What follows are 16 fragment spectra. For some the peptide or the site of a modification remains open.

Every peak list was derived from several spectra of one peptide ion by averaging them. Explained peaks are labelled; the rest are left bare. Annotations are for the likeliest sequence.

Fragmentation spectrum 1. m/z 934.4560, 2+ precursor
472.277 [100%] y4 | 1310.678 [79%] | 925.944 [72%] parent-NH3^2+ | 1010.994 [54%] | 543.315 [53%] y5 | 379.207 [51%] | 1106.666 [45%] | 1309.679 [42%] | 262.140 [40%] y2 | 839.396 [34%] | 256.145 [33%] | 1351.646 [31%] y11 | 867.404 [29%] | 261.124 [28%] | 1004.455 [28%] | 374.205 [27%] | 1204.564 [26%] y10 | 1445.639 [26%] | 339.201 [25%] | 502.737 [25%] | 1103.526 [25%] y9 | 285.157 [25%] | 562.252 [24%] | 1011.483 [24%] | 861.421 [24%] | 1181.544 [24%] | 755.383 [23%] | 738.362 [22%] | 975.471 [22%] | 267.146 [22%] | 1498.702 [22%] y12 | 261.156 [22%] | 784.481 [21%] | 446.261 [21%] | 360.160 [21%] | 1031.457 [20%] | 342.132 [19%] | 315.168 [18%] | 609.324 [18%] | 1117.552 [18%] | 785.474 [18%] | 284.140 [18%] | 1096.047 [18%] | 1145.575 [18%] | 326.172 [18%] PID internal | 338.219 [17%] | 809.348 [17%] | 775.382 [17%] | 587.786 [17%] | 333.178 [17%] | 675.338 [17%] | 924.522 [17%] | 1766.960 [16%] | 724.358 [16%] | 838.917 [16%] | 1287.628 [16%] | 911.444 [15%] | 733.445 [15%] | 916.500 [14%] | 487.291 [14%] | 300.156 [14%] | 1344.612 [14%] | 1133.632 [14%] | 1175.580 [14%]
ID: GLAQFFTC[Carbamidomethyl]DWVAPIDK
Assignment confidence: 90%
Also possible: none

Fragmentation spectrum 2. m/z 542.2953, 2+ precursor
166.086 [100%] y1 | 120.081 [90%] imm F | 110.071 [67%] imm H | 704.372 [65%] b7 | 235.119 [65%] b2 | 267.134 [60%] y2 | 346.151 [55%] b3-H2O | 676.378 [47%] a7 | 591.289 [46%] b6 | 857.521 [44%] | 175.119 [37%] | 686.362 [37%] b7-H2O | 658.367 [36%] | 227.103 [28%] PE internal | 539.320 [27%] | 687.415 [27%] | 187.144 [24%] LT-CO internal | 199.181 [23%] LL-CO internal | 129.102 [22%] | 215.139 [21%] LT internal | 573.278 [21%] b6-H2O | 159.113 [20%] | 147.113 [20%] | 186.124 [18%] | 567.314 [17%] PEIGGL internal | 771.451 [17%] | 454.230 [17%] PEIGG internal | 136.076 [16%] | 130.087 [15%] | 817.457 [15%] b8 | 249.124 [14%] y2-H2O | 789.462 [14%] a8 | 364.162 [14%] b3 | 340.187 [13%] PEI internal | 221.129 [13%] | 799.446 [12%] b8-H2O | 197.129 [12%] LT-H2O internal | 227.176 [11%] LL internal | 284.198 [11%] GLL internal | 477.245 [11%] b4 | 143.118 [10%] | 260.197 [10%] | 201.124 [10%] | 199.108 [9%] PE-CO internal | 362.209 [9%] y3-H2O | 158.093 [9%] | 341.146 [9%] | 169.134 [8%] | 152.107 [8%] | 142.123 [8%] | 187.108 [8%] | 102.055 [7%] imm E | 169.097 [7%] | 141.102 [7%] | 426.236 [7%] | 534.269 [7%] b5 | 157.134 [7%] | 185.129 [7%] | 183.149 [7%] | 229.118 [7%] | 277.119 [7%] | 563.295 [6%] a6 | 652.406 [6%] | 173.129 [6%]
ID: HPEIGGLLTF
Assignment confidence: 99%
Also possible: none

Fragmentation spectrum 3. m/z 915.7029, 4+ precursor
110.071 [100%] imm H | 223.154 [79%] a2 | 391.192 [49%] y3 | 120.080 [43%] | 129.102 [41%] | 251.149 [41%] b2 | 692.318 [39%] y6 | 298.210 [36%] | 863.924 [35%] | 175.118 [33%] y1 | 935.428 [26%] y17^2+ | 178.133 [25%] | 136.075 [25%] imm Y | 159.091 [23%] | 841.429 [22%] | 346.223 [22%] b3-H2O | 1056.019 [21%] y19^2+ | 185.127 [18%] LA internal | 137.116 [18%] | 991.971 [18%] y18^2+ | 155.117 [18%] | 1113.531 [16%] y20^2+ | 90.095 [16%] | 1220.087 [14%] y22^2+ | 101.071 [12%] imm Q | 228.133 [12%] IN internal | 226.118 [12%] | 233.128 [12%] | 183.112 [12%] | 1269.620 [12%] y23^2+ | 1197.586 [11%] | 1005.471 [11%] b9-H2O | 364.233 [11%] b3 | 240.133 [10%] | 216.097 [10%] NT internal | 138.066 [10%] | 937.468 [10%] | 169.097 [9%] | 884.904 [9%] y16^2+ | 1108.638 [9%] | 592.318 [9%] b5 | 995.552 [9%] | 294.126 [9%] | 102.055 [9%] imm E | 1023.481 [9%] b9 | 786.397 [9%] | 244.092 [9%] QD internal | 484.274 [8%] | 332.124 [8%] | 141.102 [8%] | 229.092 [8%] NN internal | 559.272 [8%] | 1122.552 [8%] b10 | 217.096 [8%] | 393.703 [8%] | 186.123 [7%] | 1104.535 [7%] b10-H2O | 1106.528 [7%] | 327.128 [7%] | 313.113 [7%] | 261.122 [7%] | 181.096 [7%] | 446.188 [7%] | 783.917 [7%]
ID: HIINNTQDSVVNVDKLTYAGNRESLADVSDSER
Assignment confidence: 90%
Also possible: none

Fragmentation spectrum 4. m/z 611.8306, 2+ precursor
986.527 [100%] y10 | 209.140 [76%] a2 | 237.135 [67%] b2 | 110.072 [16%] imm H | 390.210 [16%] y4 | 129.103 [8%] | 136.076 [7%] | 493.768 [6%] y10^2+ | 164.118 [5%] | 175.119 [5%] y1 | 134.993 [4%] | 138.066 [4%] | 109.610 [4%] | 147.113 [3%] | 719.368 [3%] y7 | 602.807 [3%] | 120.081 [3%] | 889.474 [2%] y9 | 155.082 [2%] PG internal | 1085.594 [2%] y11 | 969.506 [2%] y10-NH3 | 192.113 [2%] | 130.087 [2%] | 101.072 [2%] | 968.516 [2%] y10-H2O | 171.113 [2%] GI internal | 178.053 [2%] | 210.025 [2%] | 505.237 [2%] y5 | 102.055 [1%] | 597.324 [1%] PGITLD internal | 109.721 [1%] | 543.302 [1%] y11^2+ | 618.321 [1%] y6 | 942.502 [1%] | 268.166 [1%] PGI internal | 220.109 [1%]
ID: HVPGITLDGTGR
Assignment confidence: 99%
Also possible: none

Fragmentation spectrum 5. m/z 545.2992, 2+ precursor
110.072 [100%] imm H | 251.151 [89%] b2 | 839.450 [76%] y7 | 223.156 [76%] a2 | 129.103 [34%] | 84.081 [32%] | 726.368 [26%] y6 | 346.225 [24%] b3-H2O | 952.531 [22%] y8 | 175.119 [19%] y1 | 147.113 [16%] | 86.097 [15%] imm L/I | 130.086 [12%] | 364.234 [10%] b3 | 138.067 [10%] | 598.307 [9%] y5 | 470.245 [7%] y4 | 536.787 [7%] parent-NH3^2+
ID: HLIQQGHTR
Assignment confidence: 99%
Also possible: none

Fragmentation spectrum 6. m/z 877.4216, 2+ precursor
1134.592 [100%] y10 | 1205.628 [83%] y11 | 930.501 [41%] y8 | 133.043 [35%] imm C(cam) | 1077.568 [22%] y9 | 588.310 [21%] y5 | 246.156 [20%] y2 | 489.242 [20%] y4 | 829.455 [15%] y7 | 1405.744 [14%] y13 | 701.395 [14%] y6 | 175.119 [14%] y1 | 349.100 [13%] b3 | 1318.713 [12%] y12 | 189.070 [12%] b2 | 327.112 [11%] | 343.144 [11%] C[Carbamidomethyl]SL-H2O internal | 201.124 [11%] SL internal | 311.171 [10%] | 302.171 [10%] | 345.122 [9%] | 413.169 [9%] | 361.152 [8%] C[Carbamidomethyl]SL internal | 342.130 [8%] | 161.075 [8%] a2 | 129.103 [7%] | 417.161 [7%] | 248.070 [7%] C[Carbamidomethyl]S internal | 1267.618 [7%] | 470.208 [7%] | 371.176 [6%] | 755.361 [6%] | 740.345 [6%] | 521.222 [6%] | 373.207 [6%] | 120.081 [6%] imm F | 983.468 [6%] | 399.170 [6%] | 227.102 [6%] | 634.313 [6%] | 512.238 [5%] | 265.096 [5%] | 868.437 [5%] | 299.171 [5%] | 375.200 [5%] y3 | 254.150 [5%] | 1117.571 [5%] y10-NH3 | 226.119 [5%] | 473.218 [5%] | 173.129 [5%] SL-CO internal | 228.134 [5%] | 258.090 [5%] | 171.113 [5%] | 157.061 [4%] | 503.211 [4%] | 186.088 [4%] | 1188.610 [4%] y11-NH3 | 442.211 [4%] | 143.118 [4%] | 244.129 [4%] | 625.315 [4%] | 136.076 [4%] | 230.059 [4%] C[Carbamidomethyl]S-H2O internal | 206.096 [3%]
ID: GMC[Carbamidomethyl]SLAGFTQIVNEAR
Assignment confidence: 99%
Also possible: none

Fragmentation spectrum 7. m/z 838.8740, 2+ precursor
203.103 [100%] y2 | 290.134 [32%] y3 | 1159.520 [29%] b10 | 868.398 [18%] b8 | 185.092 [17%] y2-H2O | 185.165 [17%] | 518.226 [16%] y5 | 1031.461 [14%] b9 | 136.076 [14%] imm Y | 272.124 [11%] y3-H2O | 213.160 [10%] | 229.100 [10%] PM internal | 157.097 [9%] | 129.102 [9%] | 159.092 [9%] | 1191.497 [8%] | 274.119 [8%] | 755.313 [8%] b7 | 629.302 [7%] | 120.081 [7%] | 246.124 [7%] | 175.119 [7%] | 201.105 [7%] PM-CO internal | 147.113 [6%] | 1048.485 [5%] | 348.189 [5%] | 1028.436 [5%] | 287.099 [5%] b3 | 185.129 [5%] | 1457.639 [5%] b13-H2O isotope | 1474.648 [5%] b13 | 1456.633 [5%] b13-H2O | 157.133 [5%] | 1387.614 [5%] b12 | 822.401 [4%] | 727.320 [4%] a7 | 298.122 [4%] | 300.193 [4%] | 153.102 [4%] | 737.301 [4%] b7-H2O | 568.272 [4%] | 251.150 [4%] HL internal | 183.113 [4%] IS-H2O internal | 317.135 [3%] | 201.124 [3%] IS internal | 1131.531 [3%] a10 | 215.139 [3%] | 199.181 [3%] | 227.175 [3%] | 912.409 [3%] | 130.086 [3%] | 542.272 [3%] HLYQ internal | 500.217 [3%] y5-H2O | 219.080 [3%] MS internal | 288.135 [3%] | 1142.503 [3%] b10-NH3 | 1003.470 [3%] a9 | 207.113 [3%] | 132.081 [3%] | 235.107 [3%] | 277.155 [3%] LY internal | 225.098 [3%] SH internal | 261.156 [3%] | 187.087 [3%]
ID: GNDMISHLYQPMSPS
Assignment confidence: 99%
Also possible: none

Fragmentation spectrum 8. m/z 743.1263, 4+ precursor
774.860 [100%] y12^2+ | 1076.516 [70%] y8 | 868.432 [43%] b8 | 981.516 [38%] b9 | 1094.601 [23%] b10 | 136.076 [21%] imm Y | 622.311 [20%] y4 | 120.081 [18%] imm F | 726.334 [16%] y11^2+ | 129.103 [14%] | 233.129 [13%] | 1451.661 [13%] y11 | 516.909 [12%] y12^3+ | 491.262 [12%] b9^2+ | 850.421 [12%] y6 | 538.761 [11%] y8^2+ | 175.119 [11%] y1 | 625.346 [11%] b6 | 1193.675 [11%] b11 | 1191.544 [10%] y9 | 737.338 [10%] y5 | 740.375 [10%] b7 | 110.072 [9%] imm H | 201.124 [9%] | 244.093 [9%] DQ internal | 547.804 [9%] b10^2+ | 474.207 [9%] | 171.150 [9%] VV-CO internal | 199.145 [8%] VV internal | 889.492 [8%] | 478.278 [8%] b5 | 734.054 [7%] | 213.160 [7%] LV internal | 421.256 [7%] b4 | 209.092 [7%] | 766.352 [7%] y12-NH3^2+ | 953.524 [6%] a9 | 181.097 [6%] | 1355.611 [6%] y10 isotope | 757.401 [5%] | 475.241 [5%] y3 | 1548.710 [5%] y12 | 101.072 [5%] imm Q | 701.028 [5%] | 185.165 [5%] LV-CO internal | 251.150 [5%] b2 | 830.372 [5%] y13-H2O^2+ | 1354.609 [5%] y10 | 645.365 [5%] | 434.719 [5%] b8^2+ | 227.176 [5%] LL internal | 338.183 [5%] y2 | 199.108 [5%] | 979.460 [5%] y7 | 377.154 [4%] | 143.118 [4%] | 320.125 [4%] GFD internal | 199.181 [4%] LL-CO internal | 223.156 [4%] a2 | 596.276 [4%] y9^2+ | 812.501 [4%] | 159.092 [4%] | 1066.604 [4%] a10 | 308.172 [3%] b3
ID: HLGIGFDQLLVVEPPYDPELDFHYR
Assignment confidence: 99%
Also possible: none

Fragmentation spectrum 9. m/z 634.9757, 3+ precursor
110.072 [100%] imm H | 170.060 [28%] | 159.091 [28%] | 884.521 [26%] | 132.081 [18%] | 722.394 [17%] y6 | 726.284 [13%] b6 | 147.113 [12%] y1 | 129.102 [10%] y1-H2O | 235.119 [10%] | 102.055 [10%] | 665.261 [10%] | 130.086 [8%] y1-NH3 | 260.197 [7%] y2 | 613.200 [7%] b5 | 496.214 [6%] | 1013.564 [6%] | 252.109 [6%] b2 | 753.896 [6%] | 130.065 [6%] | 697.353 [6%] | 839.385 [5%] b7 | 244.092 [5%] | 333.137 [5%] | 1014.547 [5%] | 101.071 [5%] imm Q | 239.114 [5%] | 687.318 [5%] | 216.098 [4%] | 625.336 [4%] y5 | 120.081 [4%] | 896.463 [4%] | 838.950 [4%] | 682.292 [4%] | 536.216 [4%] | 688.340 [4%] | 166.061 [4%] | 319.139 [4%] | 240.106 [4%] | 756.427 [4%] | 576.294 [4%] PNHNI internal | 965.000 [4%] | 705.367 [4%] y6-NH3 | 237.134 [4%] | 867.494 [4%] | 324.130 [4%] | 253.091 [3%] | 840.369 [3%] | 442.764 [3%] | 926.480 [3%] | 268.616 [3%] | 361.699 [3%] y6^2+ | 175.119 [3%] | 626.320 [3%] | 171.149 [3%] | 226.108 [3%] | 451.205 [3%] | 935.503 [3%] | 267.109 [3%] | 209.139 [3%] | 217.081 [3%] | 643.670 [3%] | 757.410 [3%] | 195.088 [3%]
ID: HNMDDILQN[Deamidated]VPNHNIK
Assignment confidence: 95%
Also possible: none

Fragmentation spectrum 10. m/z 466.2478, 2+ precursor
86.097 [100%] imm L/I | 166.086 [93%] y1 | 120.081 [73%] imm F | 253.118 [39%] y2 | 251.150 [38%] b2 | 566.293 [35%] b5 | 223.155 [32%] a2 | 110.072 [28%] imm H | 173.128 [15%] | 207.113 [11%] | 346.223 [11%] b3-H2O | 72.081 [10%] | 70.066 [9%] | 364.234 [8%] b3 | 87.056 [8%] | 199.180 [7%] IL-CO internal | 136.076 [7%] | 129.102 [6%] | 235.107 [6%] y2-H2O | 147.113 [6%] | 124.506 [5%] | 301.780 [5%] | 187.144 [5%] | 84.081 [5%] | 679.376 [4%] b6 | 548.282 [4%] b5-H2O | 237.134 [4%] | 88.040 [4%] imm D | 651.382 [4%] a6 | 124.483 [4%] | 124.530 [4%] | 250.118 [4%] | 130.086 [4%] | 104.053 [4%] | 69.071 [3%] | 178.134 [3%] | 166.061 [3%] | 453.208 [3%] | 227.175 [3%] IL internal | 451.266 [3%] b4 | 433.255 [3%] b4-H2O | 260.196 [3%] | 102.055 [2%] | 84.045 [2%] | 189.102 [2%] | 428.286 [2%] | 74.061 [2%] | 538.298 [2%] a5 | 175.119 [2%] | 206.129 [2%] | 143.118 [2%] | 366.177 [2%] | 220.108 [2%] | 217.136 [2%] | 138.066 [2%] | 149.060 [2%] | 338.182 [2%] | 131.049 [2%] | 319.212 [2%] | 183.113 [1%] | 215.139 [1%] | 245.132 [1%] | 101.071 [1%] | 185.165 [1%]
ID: HILSDISF
Assignment confidence: 99%
Also possible: none

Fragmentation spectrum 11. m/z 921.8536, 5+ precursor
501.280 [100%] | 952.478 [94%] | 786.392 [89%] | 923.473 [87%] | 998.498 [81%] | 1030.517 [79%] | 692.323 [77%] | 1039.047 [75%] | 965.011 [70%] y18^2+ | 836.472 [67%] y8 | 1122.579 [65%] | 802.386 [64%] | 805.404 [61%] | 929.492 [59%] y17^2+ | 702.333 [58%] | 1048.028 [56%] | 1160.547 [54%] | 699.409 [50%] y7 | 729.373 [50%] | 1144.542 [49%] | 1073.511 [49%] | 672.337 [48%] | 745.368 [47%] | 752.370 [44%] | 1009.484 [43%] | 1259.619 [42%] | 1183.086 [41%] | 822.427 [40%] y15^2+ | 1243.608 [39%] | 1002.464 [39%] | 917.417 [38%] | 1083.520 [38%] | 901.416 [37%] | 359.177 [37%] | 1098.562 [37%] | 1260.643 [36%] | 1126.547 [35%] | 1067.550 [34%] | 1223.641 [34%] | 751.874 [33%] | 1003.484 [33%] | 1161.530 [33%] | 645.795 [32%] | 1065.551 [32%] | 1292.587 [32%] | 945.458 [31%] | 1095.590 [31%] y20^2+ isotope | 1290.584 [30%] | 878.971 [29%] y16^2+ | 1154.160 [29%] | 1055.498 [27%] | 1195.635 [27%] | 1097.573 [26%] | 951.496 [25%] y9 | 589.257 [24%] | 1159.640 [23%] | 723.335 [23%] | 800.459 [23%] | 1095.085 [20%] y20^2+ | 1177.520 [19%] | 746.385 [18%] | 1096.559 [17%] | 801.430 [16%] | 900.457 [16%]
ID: GSQMQDLTQPQHIN[Deamidated]TMLYEAELFATLVDEHLVN[Deamidated]HPGLAVSR
Assignment confidence: 90%
Also possible: none

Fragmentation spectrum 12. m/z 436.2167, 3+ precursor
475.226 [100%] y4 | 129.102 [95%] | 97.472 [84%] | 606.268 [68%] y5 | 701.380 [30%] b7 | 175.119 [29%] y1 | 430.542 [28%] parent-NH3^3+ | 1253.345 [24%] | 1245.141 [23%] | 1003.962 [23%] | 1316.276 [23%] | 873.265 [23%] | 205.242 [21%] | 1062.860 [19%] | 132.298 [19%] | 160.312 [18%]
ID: GKKMAGQMGNER
Assignment confidence: 90%
Also possible: none

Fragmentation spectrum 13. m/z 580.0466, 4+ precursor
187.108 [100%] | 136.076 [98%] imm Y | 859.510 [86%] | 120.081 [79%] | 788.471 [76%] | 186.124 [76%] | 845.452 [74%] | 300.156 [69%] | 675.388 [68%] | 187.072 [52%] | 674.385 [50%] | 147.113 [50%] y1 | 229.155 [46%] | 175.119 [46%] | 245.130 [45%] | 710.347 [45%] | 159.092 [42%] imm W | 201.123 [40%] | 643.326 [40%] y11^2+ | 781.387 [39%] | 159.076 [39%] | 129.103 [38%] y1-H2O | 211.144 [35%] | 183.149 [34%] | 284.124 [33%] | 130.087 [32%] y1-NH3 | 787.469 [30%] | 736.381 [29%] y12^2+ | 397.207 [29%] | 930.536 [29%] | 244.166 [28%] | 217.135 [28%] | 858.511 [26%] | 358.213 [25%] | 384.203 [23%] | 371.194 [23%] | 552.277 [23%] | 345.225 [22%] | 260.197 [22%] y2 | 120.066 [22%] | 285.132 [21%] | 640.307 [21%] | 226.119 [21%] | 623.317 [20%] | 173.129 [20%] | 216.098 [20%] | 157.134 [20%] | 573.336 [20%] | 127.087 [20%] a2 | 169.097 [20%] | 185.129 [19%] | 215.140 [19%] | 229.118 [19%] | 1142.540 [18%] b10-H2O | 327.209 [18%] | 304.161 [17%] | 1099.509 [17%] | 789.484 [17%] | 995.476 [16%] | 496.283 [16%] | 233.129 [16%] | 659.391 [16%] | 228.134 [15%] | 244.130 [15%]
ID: GPQVMLGYWQRPDATDEIIK
Assignment confidence: 60%
Also possible: none

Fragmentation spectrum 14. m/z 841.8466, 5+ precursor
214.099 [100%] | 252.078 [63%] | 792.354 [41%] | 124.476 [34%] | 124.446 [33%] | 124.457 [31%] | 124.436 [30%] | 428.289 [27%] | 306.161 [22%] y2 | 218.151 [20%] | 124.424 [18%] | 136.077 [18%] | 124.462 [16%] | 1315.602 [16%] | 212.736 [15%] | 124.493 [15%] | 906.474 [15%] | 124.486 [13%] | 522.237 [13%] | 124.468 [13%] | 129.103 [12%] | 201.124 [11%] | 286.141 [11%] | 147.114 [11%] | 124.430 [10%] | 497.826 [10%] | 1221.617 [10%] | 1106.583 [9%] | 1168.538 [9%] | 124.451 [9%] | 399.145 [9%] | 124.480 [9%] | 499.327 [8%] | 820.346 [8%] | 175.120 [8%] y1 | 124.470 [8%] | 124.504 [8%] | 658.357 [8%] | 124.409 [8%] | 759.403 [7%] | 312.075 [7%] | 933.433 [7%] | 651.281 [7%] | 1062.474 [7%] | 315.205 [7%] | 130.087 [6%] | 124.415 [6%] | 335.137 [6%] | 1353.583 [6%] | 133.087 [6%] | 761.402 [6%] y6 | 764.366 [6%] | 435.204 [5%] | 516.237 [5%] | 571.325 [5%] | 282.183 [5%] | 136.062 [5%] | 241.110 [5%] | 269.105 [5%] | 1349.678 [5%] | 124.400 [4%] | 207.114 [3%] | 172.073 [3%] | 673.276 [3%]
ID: HNNSPIVLVHGLFGSLDNLGVLARDLVNDHNIIQVDMR
Assignment confidence: 60%
Also possible: none

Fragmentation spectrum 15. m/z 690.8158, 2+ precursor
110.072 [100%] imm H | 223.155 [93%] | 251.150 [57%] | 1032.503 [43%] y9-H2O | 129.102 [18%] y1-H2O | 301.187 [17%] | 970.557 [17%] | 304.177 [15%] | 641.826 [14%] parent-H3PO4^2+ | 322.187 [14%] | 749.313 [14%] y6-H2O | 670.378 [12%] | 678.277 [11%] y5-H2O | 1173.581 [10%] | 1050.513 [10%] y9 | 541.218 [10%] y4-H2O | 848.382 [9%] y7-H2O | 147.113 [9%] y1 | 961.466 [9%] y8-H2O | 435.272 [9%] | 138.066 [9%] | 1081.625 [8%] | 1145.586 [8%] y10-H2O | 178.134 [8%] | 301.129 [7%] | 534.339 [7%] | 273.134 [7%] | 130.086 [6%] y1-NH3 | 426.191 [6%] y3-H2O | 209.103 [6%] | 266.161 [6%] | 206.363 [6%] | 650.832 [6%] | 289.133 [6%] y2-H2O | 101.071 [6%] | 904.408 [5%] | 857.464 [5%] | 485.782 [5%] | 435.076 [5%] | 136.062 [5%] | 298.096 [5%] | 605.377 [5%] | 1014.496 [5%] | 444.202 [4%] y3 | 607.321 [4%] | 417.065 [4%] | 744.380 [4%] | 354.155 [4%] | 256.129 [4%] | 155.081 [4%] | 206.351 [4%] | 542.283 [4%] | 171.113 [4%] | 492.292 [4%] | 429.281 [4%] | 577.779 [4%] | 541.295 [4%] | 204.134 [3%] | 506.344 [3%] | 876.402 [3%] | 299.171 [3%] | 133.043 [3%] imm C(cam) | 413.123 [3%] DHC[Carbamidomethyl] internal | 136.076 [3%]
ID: H[Phospho]IALVAHDHC[Carbamidomethyl]K
Assignment confidence: 90%
Also possible: none

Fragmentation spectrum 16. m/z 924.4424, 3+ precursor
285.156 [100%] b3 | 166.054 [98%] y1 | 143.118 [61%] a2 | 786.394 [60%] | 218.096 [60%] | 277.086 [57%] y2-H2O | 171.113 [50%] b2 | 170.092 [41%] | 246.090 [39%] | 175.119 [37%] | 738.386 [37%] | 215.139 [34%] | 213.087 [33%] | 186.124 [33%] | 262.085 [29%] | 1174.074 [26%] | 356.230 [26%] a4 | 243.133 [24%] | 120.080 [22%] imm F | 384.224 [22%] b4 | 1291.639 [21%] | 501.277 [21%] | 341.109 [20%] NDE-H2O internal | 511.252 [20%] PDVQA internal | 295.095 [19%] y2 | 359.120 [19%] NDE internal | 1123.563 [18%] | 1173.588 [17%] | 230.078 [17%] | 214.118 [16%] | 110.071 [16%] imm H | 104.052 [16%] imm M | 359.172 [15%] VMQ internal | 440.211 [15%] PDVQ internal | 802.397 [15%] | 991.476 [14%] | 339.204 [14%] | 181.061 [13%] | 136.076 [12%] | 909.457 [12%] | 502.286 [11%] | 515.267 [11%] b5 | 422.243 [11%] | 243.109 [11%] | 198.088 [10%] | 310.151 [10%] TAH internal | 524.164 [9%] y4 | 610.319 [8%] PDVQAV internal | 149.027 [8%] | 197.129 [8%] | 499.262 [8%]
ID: GLNVMQNLLTAHPDVQAVFAQNDEM[Oxidation]
Assignment confidence: 90%
Also possible: none

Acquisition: Organism: Escherichia coli. Fragmentation by HCD.